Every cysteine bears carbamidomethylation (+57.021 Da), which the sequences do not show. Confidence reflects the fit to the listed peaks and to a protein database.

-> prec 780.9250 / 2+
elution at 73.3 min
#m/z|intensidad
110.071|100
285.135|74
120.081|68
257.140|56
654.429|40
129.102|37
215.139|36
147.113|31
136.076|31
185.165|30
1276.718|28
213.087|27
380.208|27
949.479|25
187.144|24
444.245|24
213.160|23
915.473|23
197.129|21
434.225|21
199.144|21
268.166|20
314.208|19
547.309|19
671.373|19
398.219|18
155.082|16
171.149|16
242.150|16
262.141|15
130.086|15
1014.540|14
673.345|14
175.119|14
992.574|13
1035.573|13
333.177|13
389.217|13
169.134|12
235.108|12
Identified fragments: 147.113 is y1 +K, 262.141 is y2 +D, 333.177 is y3 +A, 434.225 is y4 +T, 547.309 is y5 +L, 1035.573 is y9, 1276.718 is y11 +IQ, 285.135 is b2 +HF, 398.219 is b3 +I, 673.345 is b5 +QF, 915.473 is b7 +IE, 1014.540 is b8 +V, 129.102 is y1-H2O, 130.086 is y1-NH3, 380.208 is b3-H2O, 257.140 is a2, 185.165 is int VL-CO, 187.144 is int LT-CO, 197.129 is int LT-H2O, 213.160 is int VL, 215.139 is int LT, 242.150 is int IQ, 314.208 is int VLT, 389.217 is int FIQ, 110.071 is immonium H, 120.081 is immonium F
Possible identities:
1) HFIQFIEVLTADK	99%
Mods: none
Formula: C74H113N17O20
Theoretical neutral mass: 1559.8348 Da
Bonds covered: 10 of 12
Protein: Desulfoferrodoxin (GQ588_04810, A0A857DIH4)
Protein positions: 75-87
Protein's organism: Dehalobacter restrictus
Observed mass: 1559.835 Da
Order taken from the database: H1-F2, I6-E7

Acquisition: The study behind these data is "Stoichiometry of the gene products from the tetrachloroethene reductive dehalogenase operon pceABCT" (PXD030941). Species sampled: Dehalobacter restrictus. Peptides were produced with trypsin as the protease. Tandem mass spectra were obtained on Orbitrap Exploris 480 by means of HCD fragmentation.